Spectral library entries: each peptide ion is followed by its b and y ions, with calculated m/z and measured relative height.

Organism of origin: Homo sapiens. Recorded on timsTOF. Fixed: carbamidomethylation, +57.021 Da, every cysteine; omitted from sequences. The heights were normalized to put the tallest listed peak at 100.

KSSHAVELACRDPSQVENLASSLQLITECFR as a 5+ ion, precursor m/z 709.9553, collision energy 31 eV
#1 413.200 | 57 y6++
#2 482.218 | 52 y3
#3 610.331 | 68 b6
#4 611.261 | 69 y4
#5 677.830 | 93 b12++
#6 712.308 | 100 y5
#7 712.864 | 71 y12++
#8 825.392 | 41 y6
#9 833.902 | 52 b15++
#10 883.436 | 43 b16++
#11 938.476 | 16 y7
#12 947.957 | 40 b17++
#13 1004.979 | 55 b18++
#14 1066.535 | 49 y8

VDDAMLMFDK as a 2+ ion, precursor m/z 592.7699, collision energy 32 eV
#1 215.103 | 15 b2
#2 330.130 | 42 b3
#3 409.208 | 36 y3
#4 532.207 | 40 b5
#5 540.249 | 65 y4
#6 645.291 | 89 b6
#7 653.333 | 100 y5
#8 784.373 | 78 y6
#9 855.410 | 34 y7
#10 970.437 | 32 y8
#11 1085.464 | 85 y9

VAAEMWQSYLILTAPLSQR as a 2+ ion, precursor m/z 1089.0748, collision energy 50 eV
#1 371.193 | 100 b4
#2 390.210 | 57 y3
#3 502.233 | 46 b5
#4 600.346 | 96 y5
#5 671.383 | 71 y6
#6 688.312 | 46 b6
#7 772.431 | 85 y7
#8 816.371 | 47 b7
#9 885.515 | 39 y8
#10 903.403 | 78 b8
#11 998.599 | 23 y9
#12 1066.466 | 8 b9
#13 1111.683 | 44 y10
#14 1179.550 | 27 b10
#15 1292.634 | 38 b11
#16 1361.779 | 87 y12
#17 1489.837 | 47 y13

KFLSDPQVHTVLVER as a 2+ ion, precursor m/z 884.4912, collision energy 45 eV
#1 389.255 | 68 b3
#2 403.230 | 100 y3
#3 476.287 | 40 b4
#4 516.314 | 56 y4
#5 591.314 | 73 b5
#6 615.382 | 31 y5
#7 688.366 | 65 b6
#8 716.430 | 39 y6
#9 816.425 | 7 b7
#10 853.489 | 35 y7
#11 952.557 | 40 y8
#12 1080.616 | 21 y9
#13 1177.669 | 48 y10
#14 1252.668 | 15 b11
#15 1379.728 | 16 y12
#16 1593.864 | 36 b14
#17 1639.880 | 26 y14

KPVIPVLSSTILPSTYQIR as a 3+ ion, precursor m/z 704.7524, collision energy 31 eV
#1 432.732 | 87 y7++
#2 438.307 | 40 b4
#3 461.292 | 44 b9++
#4 489.274 | 34 y8++
#5 511.816 | 41 b10++
#6 568.358 | 46 b11++
#7 579.325 | 27 y4
#8 624.900 | 64 b12++
#9 634.429 | 34 b6
#10 680.373 | 16 y5
#11 683.372 | 38 y12++
#12 747.513 | 18 b7
#13 767.405 | 5 y6
#14 864.457 | 100 y7
#15 977.541 | 18 y8
#16 1022.624 | 24 b10
#17 1135.708 | 10 b11